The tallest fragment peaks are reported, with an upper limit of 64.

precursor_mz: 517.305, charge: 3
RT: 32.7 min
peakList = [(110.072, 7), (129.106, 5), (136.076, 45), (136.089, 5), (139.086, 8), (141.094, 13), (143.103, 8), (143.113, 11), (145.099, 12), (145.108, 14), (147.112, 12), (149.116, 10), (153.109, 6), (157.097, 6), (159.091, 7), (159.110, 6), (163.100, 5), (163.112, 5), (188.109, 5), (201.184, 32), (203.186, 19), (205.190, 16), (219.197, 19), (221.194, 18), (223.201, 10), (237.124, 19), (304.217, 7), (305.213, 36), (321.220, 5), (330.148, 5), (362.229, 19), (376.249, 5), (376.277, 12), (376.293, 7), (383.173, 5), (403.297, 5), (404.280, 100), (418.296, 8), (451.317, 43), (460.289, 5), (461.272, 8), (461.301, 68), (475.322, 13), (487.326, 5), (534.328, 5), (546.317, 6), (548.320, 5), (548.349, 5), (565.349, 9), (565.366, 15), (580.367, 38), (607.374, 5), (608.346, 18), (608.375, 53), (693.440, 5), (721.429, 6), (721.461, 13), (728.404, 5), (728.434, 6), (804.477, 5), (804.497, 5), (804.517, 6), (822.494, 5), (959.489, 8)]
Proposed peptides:
* [iTRAQ8plex]-VGFITYNK[iTRAQ8plex]: 99%
Modified residues: an iTRAQ 8-plex tag on the N-terminus and an iTRAQ 8-plex tag on K8; Molecular formula: C59[13C]14H116N16[15N]2O18; Protein: SEC24 homolog D, COPII coat complex component (SEC24D, A0ABI7XND6); Species: Felis catus; Residues whose order the peaks leave open: none
Peak assignments:
404.28,b1
461.30,b2
608.38,b3
136.08,Y immonium
451.32,y1
580.37,a3
305.21,intact tag
565.37,y2
721.46,b4
376.29,a1
728.43,y3
822.49,b5
804.50,b5-H2O

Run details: Taxonomy: Felis catus. Recorded for this sample: time: 7 days post-infection. For digestion, trypsin was used. Instrument of acquisition: TripleTOF 5600.